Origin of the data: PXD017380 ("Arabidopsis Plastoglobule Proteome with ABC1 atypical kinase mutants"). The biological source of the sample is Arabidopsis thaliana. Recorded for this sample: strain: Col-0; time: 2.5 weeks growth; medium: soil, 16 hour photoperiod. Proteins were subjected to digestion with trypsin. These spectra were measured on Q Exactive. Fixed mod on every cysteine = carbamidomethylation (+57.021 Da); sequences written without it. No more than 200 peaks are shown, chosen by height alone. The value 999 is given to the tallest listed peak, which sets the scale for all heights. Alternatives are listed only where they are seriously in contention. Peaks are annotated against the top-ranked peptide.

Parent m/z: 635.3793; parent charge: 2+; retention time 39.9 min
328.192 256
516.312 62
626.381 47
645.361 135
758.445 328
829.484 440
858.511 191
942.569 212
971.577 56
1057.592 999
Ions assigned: 516.312 is y4+ | 645.361 is y5+ | 758.445 is y6+ | 829.484 is y7+ | 942.569 is y8+ | 1057.592 is y9+ | 328.192 is b3+
Best hit: LVDLALEEIVR
Conf.: near certain
Mods: none | Explained intensity: 89% | Bonds covered: 6 of 10 | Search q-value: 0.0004 | Measured neutral mass: 1268.744 Da | Order taken from the database: L1-V2, E8-R11